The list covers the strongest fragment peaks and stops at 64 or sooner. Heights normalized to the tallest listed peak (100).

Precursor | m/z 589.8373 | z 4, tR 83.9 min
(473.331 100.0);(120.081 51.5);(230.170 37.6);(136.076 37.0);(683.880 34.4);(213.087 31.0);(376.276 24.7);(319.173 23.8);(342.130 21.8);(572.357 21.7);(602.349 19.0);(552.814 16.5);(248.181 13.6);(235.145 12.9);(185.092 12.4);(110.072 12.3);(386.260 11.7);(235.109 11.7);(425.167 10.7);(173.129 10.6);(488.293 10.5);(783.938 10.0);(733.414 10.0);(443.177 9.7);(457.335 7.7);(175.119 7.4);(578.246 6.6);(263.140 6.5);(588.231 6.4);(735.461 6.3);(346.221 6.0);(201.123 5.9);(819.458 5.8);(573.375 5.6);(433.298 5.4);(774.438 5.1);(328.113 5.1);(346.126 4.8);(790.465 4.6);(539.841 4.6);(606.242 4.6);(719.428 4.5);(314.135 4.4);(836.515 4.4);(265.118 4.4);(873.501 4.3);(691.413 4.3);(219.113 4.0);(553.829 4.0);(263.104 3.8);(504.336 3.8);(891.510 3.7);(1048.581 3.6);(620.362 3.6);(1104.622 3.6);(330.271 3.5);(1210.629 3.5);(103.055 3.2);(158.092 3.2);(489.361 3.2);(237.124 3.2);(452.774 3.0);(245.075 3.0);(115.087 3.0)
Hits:
* VK(+229.16)DFATVYVEAIK(+229.16)DSGR (confident)
PTMs: a TMT 6/10/11-plex tag on K2 and a TMT 6/10/11-plex tag on K13
Precursor mass error: -0.1 ppm
Bonds covered: 12 of 16
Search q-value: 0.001
Protein match: Apolipoprotein A-I (APOA1, P15497)
Location: 34-50
Measured neutral mass: 2355.320 Da
Fragment matches: Imm-F = 120.08 | Imm-Y = 136.08 | y1-NH3 = 158.09 | y1 = 175.12 | whole tag = 230.17 | y3 = 319.17 | y6 2+ = 452.77 | b2 = 457.34 | y7 2+ = 488.29 | y8 2+ = 552.81 | b3 = 572.36 | y9 2+ = 602.35 | internal K(+229.16)DF = 620.36 | y10 2+ = 683.88 | b4 = 719.43 | y11 2+ = 733.41 | y5-NH3 = 774.44 | y12 2+ = 783.94 | b5 = 790.47 | y13 2+ = 819.46 | b6-H2O = 873.50 | b6 = 891.51 | y8 = 1104.62

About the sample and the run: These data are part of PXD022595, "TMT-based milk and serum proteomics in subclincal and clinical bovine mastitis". The analysed material came from Bos taurus. Experimental condition: material: serum. Proteins were cut into peptides with trypsin. Which instrument? Q Exactive.